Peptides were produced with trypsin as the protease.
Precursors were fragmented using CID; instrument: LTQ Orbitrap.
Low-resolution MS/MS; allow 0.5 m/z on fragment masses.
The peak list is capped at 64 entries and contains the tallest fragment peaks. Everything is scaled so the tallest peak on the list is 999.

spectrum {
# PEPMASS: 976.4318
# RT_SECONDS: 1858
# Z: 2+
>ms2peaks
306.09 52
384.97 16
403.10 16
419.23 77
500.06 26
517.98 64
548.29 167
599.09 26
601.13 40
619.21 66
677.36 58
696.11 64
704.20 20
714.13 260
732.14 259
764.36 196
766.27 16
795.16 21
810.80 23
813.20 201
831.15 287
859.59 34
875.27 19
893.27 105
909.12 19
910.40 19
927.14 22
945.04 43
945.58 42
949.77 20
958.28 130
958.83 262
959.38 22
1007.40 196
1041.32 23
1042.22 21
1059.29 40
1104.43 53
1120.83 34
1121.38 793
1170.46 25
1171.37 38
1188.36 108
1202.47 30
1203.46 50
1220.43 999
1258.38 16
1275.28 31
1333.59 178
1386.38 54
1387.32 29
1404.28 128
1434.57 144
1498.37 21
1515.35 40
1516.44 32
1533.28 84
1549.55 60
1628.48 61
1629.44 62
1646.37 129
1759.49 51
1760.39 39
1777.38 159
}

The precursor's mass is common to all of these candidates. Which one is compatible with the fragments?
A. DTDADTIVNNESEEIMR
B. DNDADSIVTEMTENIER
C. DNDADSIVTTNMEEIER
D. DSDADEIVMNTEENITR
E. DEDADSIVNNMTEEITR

The answer is A. Looking at matched b and y ions, we get 26 for A, 1 for B, 1 for C, 2 for D and 5 for E.

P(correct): 0.99
Peak labels: 306.09 -> y2, 419.23 -> y3, 548.29 -> y4, 677.36 -> y5, 764.36 -> y6, 893.27 -> y7, 1007.40 -> y8, 1121.38 -> y9, 1220.43 -> y10, 1333.59 -> y11, 1434.57 -> y12, 1549.55 -> y13, 810.80 -> y14^2+, 403.10 -> b4, 517.98 -> b5, 619.21 -> b6, 732.14 -> b7, 831.15 -> b8, 1059.29 -> b10, 1188.36 -> b11, 1275.28 -> b12, 1404.28 -> b13, 1533.28 -> b14, 1646.37 -> b15, 1777.38 -> b16, 875.27 -> y7-18, 1104.43 -> y9-17, 1202.47 -> y10-18, 1203.46 -> y10-17, 384.97 -> b4-18, 500.06 -> b5-18, 601.13 -> b6-18, 714.13 -> b7-18, 813.20 -> b8-18, 927.14 -> b9-18, 1041.32 -> b10-18, 1170.46 -> b11-18, 1171.37 -> b11-17, 1258.38 -> b12-17, 1386.38 -> b13-18, 1515.35 -> b14-18, 1628.48 -> b15-18, 1759.49 -> b16-18, 704.20 -> a7, 1760.39 -> b16-18 M+1